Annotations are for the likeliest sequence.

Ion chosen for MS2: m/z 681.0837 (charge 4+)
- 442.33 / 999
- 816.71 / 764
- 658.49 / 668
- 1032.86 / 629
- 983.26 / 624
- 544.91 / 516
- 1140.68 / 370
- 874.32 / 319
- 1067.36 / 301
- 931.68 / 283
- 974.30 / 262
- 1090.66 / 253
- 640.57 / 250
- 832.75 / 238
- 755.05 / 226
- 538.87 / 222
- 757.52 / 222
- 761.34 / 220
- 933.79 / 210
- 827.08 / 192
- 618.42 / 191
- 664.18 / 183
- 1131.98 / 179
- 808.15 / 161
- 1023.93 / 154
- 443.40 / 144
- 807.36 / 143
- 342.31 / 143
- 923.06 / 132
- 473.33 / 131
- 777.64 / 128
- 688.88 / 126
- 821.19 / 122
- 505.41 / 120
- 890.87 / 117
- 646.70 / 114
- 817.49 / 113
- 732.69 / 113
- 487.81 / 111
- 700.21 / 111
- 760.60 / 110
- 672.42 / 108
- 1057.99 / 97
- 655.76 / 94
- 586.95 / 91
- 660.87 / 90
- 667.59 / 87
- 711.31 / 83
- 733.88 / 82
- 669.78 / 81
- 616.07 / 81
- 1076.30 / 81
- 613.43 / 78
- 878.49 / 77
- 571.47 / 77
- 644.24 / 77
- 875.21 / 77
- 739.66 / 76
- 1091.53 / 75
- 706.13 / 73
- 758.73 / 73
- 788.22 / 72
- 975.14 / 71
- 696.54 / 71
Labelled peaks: 442.33: y4; 571.47: y5 +E; 658.49: y6 +S; 757.52: y7 +V; 816.71: y14^2; 544.91: y14^3; 874.32: y15^2 +D; 931.68: y16^2 +D; 342.31: b3 +LLD; 505.41: b4 +Y; 618.42: b5 +L; 1090.66: b9; 933.79: b15^2; 983.26: b16^2 +V; 1032.86: b17^2 +V; 1076.30: b18^2 +S; 1140.68: b19^2 +E; 1067.36: b18-H2O^2; 443.40: y4 isotope; 1091.53: b9 isotope
ID: LLDYLNQDDPNTYHYVVSEPLGR
Probability: 0.99
Other contenders: none
Modified residues: none; Calculated monoisotopic mass: 2720.3082 Da; Error: -0.9 ppm; Backbone bonds with an ion: 11 of 22; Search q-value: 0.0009; Observed mass: 2720.306 Da

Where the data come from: The sample: organism: groundwater microbial community; material: filtered groundwater biomass; setting: high-CO2 cold-water geyser groundwater; extract: SDS protein extract, in-gel tryptic digest. Digestion: trypsin. Tandem mass spectra were obtained on LTQ Orbitrap Elite by means of CID fragmentation. Fragment masses are of low resolution, good to about 0.5 m/z.